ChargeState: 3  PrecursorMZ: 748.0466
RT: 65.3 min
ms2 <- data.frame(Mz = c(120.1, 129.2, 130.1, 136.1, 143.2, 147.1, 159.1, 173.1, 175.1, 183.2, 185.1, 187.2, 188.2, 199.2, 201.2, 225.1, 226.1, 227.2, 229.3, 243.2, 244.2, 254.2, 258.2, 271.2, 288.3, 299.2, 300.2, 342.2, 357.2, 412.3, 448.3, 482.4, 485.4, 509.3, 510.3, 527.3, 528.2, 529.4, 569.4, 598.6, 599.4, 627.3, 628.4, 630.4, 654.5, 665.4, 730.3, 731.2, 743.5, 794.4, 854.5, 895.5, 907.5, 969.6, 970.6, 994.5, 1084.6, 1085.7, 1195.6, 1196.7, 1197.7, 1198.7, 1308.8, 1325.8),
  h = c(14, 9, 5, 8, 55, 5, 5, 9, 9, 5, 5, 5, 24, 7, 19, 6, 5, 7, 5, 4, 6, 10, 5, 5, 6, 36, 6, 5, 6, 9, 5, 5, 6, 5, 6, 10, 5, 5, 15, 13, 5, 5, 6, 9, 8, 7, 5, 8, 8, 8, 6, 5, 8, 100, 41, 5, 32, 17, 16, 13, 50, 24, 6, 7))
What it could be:
1. (+57.02)-GKPLPESEVIDIIEGVC(+57.02)DSK (prob. 40%)
Precursor neutral mass: 2241.118 Da
Identified fragments:
129.2	y1-H2O
175.1	y3++
794.4	y7
907.5	y8
227.2	b4++
225.1	b2-H2O
509.3	y4
994.5	b9
147.1	y1
448.3	b8++
243.2	b2

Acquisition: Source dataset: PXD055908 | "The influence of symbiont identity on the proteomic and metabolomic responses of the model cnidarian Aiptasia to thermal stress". In terms of species, the sample is from Exaiptasia diaphana. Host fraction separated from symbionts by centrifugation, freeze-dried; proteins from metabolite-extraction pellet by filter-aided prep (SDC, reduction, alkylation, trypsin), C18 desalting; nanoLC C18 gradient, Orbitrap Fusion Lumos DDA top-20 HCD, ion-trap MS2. Conditions of this sample: material: host tissue fraction (symbionts removed). Proteins were subjected to digestion with trypsin. The mass spectrometer used was Orbitrap Fusion Lumos, with HCD as the fragmentation method. Fragment m/z values are accurate only to about 0.5.